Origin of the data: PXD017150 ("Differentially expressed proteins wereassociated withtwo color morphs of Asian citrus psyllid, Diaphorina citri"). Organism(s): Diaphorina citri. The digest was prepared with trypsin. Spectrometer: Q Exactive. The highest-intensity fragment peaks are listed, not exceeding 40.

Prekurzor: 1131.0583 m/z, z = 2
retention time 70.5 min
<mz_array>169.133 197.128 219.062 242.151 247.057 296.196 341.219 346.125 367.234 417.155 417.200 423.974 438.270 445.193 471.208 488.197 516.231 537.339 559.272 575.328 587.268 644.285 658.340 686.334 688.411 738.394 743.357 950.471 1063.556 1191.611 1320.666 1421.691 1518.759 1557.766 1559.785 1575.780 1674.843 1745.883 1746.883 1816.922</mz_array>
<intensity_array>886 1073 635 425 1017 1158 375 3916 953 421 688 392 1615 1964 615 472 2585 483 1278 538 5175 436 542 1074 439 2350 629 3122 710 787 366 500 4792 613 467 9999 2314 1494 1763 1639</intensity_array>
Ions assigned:
| m/z | ion |
|---|---|
| 575.33 | y4 |
| 738.39 | y5 +Y |
| 950.47 | y7 +PD |
| 1063.56 | y8 +L |
| 1191.61 | y9 +Q |
| 1320.67 | y10 +E |
| 1518.76 | y12 +PT |
| 1575.78 | y13 +G |
| 1674.84 | y14 +V |
| 1745.88 | y15 +A |
| 1816.92 | y16 +A |
| 247.06 | b2 +C(+45.99)P |
| 346.13 | b3 +V |
| 445.19 | b4 +V |
| 516.23 | b5 +A |
| 587.27 | b6 +A |
| 686.33 | b7 +V |
| 743.36 | b8 +G |
| 1557.77 | y13-H2O |
| 219.06 | a2 |
| 417.20 | a4 |
| 559.27 | a6 |
| 658.34 | a7 |
| 169.13 | internal PV-CO |
| 197.13 | internal PV |
| 242.15 | internal QL |
| 296.20 | internal PVV |
| 341.22 | internal VVAA |
| 367.23 | internal PVVA |
| 438.27 | internal PVVAA |
| 537.34 | internal PVVAAV |
| 1746.88 | y15 M+1 |
Likeliest peptide: C(+45.99)PVVAAVGPTEQLPDYTWLR [confident]
Mods: methylthio (MMTS) blocking on C1; Formula: C102H157N25O29S2; Monoisotopic mass: 2260.1020 Da; Mass error: +0.0 ppm; Share of listed intensity explained: 94%; Source protein: Mitochondrial-processing peptidase subunit beta (LOC103512280, A0A1S3D669); Organism: Diaphorina citri; Observed mass: 2260.102 Da